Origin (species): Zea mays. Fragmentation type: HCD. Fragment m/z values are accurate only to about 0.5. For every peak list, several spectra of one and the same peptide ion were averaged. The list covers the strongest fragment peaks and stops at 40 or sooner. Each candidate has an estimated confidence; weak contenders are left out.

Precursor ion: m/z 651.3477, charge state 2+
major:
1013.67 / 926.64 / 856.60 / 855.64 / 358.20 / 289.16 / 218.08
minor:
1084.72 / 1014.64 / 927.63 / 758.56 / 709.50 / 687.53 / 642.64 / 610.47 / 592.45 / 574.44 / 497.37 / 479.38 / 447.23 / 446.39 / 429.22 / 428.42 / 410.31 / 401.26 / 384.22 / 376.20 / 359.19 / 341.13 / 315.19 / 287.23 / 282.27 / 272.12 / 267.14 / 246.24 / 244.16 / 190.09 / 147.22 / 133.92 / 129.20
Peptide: C[Carbamidomethyl]GASAPALQSIVK
Confidence in the match: 99%
Chemical formula: C55H96N16O18S; Theoretical neutral mass: 1300.6809 Da; Share of listed intensity explained: 78%; Stretches of unproven order: C1-G2, S10-I11
Labelled peaks:
147.22  y1 +K
246.24  y2 +V
446.39  y4 +SI
574.44  y5 +Q
687.53  y6 +L
758.56  y7 +A
855.64  y8 +P
926.64  y9 +A
1013.67  y10 +S
1084.72  y11 +A
218.08  b2 +C[Carbamidomethyl]G
289.16  b3 +A
376.20  b4 +S
447.23  b5 +A
129.20  y1-18
272.12  b3-17
358.20  b4-18
429.22  b5-18
190.09  a2
428.42  y8^2 or y4-18
642.64  prec-18^2
856.60  y8 isotope
927.63  y9 isotope
1014.64  y10 isotope